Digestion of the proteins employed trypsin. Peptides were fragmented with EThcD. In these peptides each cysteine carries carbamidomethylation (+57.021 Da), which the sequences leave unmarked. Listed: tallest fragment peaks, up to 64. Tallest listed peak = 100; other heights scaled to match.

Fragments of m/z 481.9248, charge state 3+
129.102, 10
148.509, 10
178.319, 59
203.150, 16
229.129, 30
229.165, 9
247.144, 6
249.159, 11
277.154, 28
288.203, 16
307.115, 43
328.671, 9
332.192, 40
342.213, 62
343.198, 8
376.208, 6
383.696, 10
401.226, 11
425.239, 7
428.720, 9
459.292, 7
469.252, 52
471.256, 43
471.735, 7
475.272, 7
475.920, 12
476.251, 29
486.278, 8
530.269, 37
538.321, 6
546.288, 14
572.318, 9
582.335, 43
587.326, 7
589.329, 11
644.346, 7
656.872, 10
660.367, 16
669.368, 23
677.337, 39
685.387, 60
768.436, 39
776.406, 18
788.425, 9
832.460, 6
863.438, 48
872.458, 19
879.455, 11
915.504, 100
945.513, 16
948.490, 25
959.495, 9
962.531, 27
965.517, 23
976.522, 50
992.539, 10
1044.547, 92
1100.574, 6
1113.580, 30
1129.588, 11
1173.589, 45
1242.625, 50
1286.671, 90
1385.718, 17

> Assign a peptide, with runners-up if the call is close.
KGEHLSVFEELR, probability 0.99

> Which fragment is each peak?
203.150 = c2; 247.144 = internal VF; 288.203 = y2; 332.192 = c3; 376.208 = b7++; 401.226 = z3; 469.252 = c4; 475.920 = p-H2O+++; 476.251 = p-NH3+++; 530.269 = z4; 546.288 = y4; 582.335 = c5; 669.368 = c6; 677.337 = z5; 768.436 = c7; 776.406 = z6; 863.438 = z7; 879.455 = y7; 915.504 = c8; 976.522 = z8; 992.539 = y8; 1044.547 = c9; 1113.580 = z9; 1173.589 = c10; 1242.625 = z10; 1286.671 = c11

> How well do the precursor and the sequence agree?
Expected m/z 481.9245; deviation +0.5 ppm.